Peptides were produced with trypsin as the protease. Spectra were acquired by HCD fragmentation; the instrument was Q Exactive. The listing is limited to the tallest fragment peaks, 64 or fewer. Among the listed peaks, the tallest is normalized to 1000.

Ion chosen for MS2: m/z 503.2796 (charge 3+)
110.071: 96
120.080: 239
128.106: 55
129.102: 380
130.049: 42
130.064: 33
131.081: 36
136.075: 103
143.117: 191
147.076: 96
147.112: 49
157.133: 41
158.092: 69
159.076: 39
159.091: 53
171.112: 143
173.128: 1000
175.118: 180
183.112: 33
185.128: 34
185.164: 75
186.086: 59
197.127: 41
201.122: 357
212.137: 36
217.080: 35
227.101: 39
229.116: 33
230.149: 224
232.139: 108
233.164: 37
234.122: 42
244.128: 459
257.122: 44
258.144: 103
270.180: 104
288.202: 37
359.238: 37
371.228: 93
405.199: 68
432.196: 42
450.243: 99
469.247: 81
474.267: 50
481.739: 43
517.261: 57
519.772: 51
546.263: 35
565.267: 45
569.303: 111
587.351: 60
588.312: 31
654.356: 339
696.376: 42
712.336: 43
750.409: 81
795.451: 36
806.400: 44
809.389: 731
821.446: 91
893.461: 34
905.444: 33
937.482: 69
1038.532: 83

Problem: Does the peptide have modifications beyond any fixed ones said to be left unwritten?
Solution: Modifications to report: none.

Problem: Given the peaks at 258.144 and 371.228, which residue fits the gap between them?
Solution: Gap of 113.084 observed, consistent with residue mass 113.084 for leucine or isoleucine (L/I).

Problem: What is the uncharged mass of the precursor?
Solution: 1506.817 Da, from (m/z − 1.00728) × 3.

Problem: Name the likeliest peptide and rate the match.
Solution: TVGIVTKPFGFEGR
Confidence: confident

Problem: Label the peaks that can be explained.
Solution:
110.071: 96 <unassigned>
120.080: 239 <imm(F)>
128.106: 55 <unassigned>
129.102: 380 <unassigned>
130.049: 42 <unassigned>
130.064: 33 <unassigned>
131.081: 36 <unassigned>
136.075: 103 <unassigned>
143.117: 191 <int GI-CO>
147.076: 96 <unassigned>
147.112: 49 <unassigned>
157.133: 41 <unassigned>
158.092: 69 <y1-NH3>
159.076: 39 <unassigned>
159.091: 53 <unassigned>
171.112: 143 <int GI>
173.128: 1000 <a2>
175.118: 180 <y1>
183.112: 33 <b2-H2O>
185.128: 34 <unassigned>
185.164: 75 <unassigned>
186.086: 59 <unassigned>
197.127: 41 <unassigned>
201.122: 357 <b2>
212.137: 36 <unassigned>
217.080: 35 <unassigned>
227.101: 39 <unassigned>
229.116: 33 <unassigned>
230.149: 224 <a3>
232.139: 108 <y2>
233.164: 37 <unassigned>
234.122: 42 <unassigned>
244.128: 459 <unassigned>
257.122: 44 <unassigned>
258.144: 103 <b3>
270.180: 104 <int VGI>
288.202: 37 <unassigned>
359.238: 37 <unassigned>
371.228: 93 <b4>
405.199: 68 <y7 2+>
432.196: 42 <unassigned>
450.243: 99 <unassigned>
469.247: 81 <y8 2+>
474.267: 50 <int TKPF>
481.739: 43 <unassigned>
517.261: 57 <unassigned>
519.772: 51 <y9 2+>
546.263: 35 <unassigned>
565.267: 45 <y5>
569.303: 111 <y10 2+>
587.351: 60 <unassigned>
588.312: 31 <unassigned>
654.356: 339 <y12 2+>
696.376: 42 <unassigned>
712.336: 43 <y6>
750.409: 81 <unassigned>
795.451: 36 <unassigned>
806.400: 44 <unassigned>
809.389: 731 <y7>
821.446: 91 <unassigned>
893.461: 34 <unassigned>
905.444: 33 <unassigned>
937.482: 69 <y8>
1038.532: 83 <y9>

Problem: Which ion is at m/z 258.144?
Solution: The ion b3 gives the peak at m/z 258.144; it corresponds to the first 3 residues (TVG), charge 1+.

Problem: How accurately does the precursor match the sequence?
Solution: The calculated m/z comes out at 503.2804, for an error of -1.7 ppm.